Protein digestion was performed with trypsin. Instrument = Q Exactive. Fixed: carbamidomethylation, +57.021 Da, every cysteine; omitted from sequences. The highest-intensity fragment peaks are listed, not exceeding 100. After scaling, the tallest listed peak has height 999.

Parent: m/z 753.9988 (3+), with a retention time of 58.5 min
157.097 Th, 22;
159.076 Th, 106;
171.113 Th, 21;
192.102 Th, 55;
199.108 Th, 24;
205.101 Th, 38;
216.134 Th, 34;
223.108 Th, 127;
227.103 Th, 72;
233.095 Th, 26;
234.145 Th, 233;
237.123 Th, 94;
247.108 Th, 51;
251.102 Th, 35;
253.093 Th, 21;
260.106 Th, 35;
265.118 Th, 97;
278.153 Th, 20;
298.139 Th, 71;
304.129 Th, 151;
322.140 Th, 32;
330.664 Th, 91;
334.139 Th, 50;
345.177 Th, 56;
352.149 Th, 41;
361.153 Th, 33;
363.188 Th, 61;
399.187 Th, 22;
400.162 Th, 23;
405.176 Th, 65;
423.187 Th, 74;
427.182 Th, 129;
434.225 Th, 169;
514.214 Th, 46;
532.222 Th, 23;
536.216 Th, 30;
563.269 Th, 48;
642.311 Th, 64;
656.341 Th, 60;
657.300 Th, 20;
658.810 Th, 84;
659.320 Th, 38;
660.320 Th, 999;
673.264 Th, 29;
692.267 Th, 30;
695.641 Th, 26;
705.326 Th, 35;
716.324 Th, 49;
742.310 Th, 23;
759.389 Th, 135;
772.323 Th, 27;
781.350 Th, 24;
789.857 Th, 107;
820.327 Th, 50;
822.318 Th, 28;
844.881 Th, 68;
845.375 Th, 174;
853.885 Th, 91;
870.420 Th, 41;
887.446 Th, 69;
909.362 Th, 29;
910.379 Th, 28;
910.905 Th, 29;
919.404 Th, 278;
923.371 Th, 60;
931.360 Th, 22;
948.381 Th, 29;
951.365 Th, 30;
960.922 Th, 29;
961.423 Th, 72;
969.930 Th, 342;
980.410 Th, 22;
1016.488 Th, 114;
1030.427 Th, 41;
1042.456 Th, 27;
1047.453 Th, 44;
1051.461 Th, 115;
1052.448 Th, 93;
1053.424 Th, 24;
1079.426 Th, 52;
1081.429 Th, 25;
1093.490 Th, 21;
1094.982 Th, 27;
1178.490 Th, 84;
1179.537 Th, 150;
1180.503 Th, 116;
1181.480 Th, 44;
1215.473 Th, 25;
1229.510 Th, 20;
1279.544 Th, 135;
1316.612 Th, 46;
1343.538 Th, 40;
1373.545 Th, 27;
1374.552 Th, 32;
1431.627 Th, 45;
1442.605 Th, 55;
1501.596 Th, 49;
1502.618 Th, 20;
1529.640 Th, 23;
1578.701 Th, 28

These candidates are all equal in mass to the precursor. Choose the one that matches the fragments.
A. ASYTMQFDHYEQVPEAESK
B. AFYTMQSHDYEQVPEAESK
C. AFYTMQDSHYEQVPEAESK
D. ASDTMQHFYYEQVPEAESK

The peptide is ASYTMQFDHYEQVPEAESK (A). Ion matches (b and y): 25 for A, 17 for B, 17 for C and 16 for D.

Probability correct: 99%
Peak assignments: 660.32 is y6, 969.93 is y16^2, 919.40 is y15^2, 234.15 is y2, 845.38 is y14-17^2, 434.23 is y4, 304.13 is b3-18, 759.39 is y7, 427.18 is internal PEAE, 223.11 is internal SY-28, 1051.46 is y17^2, 1016.49 is y9, 789.86 is y13^2, 159.08 is b2, 265.12 is internal YT, 237.12 is internal YT-28, 853.89 is y14^2, 330.66 is y6^2, 658.81 is y11^2, 423.19 is b4, 961.42 is y16-17^2, 227.10 is internal PE, 298.14 is internal PEA, 887.45 is y8, 844.88 is y14-18^2, 405.18 is b4-18, 642.31 is y6-18, 363.19 is y3, 345.18 is y3-18, 247.11 is internal YT-18, 334.14 is internal SYT-18, 716.32 is y12^2, 1501.60 is b12, 563.27 is y5, 514.21 is internal PEAES, 1316.61 is y11, 1431.63 is y12, 352.15 is internal SYT, 870.42 is y8-17, 205.10 is internal TM-28, 251.10 is internal SY, 260.11 is internal MQ, 216.13 is y2-18, 361.15 is internal TMQ, 322.14 is b3, 1374.55 is b11 iso1, 536.22 is b5-18, 960.92 is y16-18^2, 1578.70 is y13, 1042.46 is y17-18^2, 1094.98 is y18^2, 1373.55 is b11, 233.10 is internal TM, 199.11 is internal PE-28, 781.35 is y13-17^2, 532.22 is b9-18^2, 400.16 is internal FDH, 253.09 is internal DH